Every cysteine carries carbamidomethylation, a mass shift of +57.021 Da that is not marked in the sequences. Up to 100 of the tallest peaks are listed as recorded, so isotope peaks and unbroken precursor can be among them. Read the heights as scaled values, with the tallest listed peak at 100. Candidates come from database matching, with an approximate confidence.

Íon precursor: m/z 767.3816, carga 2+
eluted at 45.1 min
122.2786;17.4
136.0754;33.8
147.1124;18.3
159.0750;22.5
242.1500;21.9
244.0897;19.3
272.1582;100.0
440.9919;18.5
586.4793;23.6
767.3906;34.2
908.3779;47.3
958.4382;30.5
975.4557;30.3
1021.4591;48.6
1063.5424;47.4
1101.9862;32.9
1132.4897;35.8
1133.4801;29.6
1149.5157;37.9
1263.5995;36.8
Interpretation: SALLQLCEQQDTK, near certain, 99%
PTMs: only the fixed ones
Molecular formula: C63H108N18O24S
Precursor error: -1.2 ppm
Share of listed intensity explained: 51%
Cleavages seen: 6 of 12
Source protein: RAP domain-containing protein (GSPATT00013473001, A0D4Q9)
Location: 483-495
Protein's organism: Paramecium tetraurelia
Measured neutral mass: 1532.749 Da
Fragment assignments:
* 147.1124 = y1
* 159.0750 = b2
* 242.1500 = internal-LQ
* 244.0897 = internal-QD
* 272.1582 = b3
* 908.3779 = y7
* 1021.4591 = y8
* 1132.4897 = y9-NH3
* 1149.5157 = y9

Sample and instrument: The origin of the sample is Paramecium tetraurelia. The study asks how the Paramecium PiggyMac (Pgm) domesticated transposase and its PgmL partners are targeted during programmed DNA elimination. Proximity labelling proteomes of Pgm and PgmL4a revealed condensin I subunits, and immunoprecipitations of a developmental condensin tested its physical links to the cleavage machinery. Proteins were cut into peptides with trypsin. Instrument of acquisition: timsTOF Pro 2.